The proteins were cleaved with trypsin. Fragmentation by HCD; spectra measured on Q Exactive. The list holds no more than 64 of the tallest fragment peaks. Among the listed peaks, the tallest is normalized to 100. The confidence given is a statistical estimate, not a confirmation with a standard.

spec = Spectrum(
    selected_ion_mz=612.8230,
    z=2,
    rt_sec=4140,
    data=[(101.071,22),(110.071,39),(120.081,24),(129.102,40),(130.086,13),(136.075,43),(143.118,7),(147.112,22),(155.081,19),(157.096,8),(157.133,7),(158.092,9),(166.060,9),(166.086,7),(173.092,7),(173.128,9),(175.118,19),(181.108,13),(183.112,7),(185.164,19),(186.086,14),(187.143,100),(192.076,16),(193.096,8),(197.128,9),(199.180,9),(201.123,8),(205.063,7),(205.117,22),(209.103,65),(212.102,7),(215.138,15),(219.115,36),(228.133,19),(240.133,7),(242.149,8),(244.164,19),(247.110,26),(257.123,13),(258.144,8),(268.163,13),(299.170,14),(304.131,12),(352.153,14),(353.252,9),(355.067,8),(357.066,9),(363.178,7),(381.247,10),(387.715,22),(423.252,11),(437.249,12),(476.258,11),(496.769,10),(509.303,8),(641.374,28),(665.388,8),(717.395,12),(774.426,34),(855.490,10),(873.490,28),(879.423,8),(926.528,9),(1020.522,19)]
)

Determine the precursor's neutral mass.
Multiplying (m/z − 1.00728) by 2 gives a neutral mass of 1223.631 Da.

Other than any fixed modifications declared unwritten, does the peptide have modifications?
Yes (oxidation on M10).

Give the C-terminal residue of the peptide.
The residue is serine (S).

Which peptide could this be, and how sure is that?
AHPGILQGVM[Oxidation]VS (99%)

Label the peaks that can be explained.
205.117: y2
352.153: y3
209.103: b2
363.178: b4
476.258: b5
717.395: b7
774.426: b8
387.715: b8²⁺
873.490: b9
437.249: b9²⁺
1020.522: b10
855.490: b9-H2O
181.108: a2
268.163: int. PGI
299.170: int. LQG
304.131: int. GVM[Oxidation]
381.247: int. PGIL
509.303: int. PGILQ
101.071: immonium Q
110.071: immonium H

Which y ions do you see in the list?
y2 and y3.

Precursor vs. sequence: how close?
Using the theoretical m/z of 612.8239, one obtains an error of -1.5 ppm.

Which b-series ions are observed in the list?
b2, b4, b5, b7, b8, b9 and b10.